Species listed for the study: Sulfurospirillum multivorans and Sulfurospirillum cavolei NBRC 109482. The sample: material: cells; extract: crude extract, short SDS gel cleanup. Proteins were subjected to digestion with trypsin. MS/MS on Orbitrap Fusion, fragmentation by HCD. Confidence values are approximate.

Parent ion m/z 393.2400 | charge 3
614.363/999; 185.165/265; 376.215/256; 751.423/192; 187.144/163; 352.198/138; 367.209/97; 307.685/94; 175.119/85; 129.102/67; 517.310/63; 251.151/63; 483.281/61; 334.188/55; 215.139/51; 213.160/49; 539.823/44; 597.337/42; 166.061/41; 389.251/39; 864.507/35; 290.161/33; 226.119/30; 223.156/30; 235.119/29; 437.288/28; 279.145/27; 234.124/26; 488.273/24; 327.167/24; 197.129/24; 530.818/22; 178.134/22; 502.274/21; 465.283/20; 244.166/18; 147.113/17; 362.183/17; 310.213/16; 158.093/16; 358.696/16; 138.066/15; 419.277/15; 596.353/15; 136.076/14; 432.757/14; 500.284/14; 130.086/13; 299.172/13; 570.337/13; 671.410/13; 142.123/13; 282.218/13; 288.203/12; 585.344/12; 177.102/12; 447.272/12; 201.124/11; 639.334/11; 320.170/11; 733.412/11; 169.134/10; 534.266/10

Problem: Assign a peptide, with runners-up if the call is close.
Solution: VLTIHPQTLR 99%

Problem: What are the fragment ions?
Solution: {"158.093": "y1-NH3+", "175.119": "y1+", "185.165": "a2+", "187.144": "LT-CO internal", "197.129": "LT-H2O internal", "213.160": "b2+", "215.139": "LT internal", "223.156": "IH-CO internal", "226.119": "PQ internal", "235.119": "HP internal", "251.151": "IH internal", "288.203": "y2+", "299.172": "y5-NH3++", "307.685": "y5++", "327.167": "PQT internal", "334.188": "TIH-H2O internal", "352.198": "TIH internal", "367.209": "y6-H2O++", "376.215": "y6++", "389.251": "y3+", "432.757": "y7++", "465.283": "LTIH internal", "483.281": "y8++", "500.284": "y4-NH3+", "517.310": "y4+", "530.818": "y9-H2O++", "539.823": "y9++", "596.353": "y5-H2O+", "597.337": "y5-NH3+", "614.363": "y5+", "733.412": "y6-H2O+", "751.423": "y6+", "864.507": "y7+"}

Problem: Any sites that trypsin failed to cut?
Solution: Zero.